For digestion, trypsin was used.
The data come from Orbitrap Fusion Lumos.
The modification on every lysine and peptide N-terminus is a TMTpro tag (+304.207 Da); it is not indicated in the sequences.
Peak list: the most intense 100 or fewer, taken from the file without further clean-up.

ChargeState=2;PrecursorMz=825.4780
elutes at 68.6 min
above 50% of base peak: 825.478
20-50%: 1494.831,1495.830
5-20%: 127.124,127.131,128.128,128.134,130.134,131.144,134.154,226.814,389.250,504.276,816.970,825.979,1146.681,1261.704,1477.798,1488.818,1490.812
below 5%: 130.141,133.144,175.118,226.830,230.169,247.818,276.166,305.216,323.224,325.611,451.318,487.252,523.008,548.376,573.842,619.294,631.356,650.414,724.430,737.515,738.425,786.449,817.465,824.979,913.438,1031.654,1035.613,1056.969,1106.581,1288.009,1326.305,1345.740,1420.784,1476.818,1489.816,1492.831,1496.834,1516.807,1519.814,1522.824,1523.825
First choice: KFFDDLTR [very strong, 99%]
Chemical formula: C64[13C]14H122N14[15N]4O20
Theoretical neutral mass: 1648.9434 Da
Matched intensity: 67%
Backbone bonds with an ion: 6 of 7
Observed mass: 1648.941 Da
Order not fixed by the main ion series: none
Ion assignments:
y1	175.118
y2	276.166
y3	389.250
y4	504.276
y7	913.438
b1	737.515
b3	1031.654
b4	1146.681
b4(2+)	573.842
b5	1261.704
b5(2+)	631.356
b7(2+)	738.425
y4-NH3	487.252
precursor-NH3(2+)	816.970
precursor(2+)	825.478
tag ion	305.216
reporter ion	127.124
reporter ion	127.131
reporter ion	128.128
reporter ion	128.134
reporter ion	130.134
reporter ion	130.141
reporter ion	131.144
reporter ion	133.144
reporter ion	134.154
precursor-NH3(2+) M+1	817.465
precursor(2+) M+1	825.979